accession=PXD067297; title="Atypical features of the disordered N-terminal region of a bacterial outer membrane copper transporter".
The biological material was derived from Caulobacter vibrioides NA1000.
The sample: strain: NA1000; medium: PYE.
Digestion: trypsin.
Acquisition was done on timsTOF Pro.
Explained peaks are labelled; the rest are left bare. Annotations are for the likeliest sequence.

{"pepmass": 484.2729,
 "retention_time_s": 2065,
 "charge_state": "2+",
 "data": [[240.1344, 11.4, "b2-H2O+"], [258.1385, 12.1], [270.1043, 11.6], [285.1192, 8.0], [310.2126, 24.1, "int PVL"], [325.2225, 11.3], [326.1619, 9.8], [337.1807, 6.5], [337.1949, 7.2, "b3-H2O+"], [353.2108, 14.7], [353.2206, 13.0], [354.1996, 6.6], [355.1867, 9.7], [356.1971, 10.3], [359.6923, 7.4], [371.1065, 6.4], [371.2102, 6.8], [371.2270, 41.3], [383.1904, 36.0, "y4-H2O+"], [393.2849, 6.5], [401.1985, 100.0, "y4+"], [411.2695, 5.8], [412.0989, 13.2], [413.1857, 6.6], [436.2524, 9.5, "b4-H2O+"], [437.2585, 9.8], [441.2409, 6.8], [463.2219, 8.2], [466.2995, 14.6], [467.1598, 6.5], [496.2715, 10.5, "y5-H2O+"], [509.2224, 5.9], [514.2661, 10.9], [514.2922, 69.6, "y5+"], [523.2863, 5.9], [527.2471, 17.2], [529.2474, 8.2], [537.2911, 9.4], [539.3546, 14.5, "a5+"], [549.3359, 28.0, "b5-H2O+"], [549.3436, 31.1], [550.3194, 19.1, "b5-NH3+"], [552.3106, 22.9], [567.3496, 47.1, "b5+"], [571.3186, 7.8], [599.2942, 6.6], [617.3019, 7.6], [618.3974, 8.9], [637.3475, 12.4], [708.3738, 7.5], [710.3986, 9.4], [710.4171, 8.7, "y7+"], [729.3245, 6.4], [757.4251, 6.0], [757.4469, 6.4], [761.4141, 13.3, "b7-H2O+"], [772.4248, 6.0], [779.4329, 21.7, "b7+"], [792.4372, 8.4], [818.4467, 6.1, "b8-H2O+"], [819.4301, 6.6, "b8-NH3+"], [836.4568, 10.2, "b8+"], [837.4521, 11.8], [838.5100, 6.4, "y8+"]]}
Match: EKPVLPDGL - 99%
Mods: none; Chemical formula: C44H74N10O14; Monoisotopic mass: 966.5386 Da; Mass error: -7.6 ppm; Matched intensity: 49%; Cleavages seen: 6 of 8; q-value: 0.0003; Neutral mass: 966.531 Da; Order taken from the database: P3-V4, P6-D7